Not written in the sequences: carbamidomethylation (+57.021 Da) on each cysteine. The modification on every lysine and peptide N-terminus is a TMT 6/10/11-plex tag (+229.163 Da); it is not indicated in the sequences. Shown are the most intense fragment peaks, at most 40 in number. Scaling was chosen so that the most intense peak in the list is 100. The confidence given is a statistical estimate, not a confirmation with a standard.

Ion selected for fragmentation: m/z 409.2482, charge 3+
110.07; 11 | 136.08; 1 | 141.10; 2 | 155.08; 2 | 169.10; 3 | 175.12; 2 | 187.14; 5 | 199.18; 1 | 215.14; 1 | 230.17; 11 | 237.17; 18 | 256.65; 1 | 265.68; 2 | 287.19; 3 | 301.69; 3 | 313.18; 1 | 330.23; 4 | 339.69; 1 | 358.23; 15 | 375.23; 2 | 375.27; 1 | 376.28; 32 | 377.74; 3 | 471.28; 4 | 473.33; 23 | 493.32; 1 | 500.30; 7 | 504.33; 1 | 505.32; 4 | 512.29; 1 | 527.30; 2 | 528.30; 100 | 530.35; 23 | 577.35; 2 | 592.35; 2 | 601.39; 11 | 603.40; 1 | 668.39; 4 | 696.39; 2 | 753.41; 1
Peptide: GAPGSPGPK (high)
Modifications: only the fixed ones | Chemical formula: C49[13C]8H94N12[15N]2O15 | Calculated mass: 1224.7232 Da | Precursor error: -0.4 ppm | Intensity explained: 44% | Bond coverage: 5 of 8 | Precursor neutral mass: 1224.723 Da | Residues whose order the peaks leave open: P3-P6
Marked peaks: y1 376.28; y3 530.35; y2 473.33; y2++ 237.17; b2 358.23; intact tag 230.17; a6 668.39; a2 330.23; b1 287.19; b6 696.39; y3++ 265.68; b7 753.41

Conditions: The sample analysed here came from Mus musculus. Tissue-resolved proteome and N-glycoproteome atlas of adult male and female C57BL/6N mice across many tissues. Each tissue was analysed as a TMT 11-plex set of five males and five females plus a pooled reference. Proteins were subjected to digestion with trypsin. How were the spectra acquired? On Orbitrap Exploris 240, using HCD.